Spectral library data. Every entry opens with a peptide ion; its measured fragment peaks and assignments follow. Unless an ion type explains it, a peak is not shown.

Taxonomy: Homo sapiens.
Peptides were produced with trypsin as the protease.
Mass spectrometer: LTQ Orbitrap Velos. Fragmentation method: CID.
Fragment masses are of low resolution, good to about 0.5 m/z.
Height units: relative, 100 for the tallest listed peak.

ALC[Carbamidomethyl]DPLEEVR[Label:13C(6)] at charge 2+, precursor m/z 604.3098
[181.22,3] (y(1)),[185.18,3] (b(2)),[280.20,6] (y(2)),[345.19,10] (b(3)),[374.70,5] (y(6)²⁺),
[409.28,8] (y(3)),[460.25,16] (b(4)),[503.37,14] (y(8)-H2O²⁺),[512.30,83] (y(8)²⁺),[538.21,11] (y(4)),
[568.88,10] (y(9)²⁺),[651.37,5] (y(5)),[670.36,4] (b(6)),[748.40,100] (y(6)),[749.40,31] (y(6) isotope),
[799.48,16] (b(7)),[800.44,5] (b(7) isotope),[863.40,45] (y(7)),[864.36,16] (y(7) isotope),[928.36,2] (b(8)),
[1023.39,37] (y(8)),[1024.41,14] (y(8) isotope)
Confidence: confident

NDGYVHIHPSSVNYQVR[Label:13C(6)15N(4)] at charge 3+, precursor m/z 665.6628
[229.97,12] (b(2)),[530.35,96] (y(9)²⁺),[575.25,15] (y(4)),[589.41,51] (y(15)³⁺),[598.71,21] (y(10)²⁺),
[689.33,44] (y(5)),[711.08,25] (b(13)²⁺),[723.70,37] (y(12)²⁺),[773.54,71] (y(13)²⁺),[788.46,11] (y(6)),
[799.45,13] (b(7)),[854.86,14] (y(14)²⁺),[875.51,33] (y(7)),[883.60,100] (y(15)²⁺),[936.38,33] (b(8)),
[937.48,14] (b(8) isotope),[962.47,14] (y(8)),[1059.48,47] (y(9)),[1060.54,22] (y(9) isotope)
Confidence: confident

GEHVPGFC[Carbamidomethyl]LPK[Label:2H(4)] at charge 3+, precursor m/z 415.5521
[133.16,9] (y(1)-H2O),[248.20,23] (y(2)),[334.69,25] (y(5)²⁺),[361.35,41] (y(3)),[362.56,44] (b(7)²⁺),
[423.21,14] (b(4)),[442.79,21] (b(8)²⁺),[499.41,13] (b(9)²⁺),[520.25,22] (b(5)),[521.24,100] (y(4)),
[522.23,36] (y(4) isotope),[529.72,32] (y(9)²⁺),[577.20,26] (b(6)),[578.25,12] (b(6) isotope),[668.37,17] (y(5)),
[724.36,22] (b(7)),[725.38,23] (y(6)),[726.36,11] (y(6) isotope)
Confidence: confident

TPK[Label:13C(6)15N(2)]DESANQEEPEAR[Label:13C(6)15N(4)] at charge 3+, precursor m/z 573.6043
[256.31,12] (y(2)),[434.65,14] (y(7)²⁺),[481.39,22] (b(9)-H2O²⁺),[482.27,100] (y(4)),[483.33,25] (y(4) isotope),
[490.39,23] (b(9)²⁺),[579.38,11] (b(5)),[593.28,13] (y(5)-H2O),[611.30,73] (y(5)),[612.32,18] (y(5) isotope),
[619.42,33] (b(11)²⁺),[666.27,12] (b(6)),[737.32,25] (b(7)),[738.46,8] (b(7) isotope),[740.34,36] (y(6)),
[741.36,22] (y(6) isotope),[751.82,7] (y(13)-H2O²⁺),[851.37,21] (b(8)),[852.40,8] (b(8) isotope)
Confidence: confident

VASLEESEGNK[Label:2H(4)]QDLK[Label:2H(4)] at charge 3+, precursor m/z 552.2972
[264.26,3] (y(2)),[371.13,4] (b(4)),[489.44,10] (y(4)-H2O),[507.20,4] (y(4)),[642.94,15] (y(11)²⁺),
[742.97,100] (y(13)²⁺),[769.58,13] (y(14)-H2O²⁺),[778.18,15] (y(14)²⁺),[902.37,3] (b(9))
Confidence: confident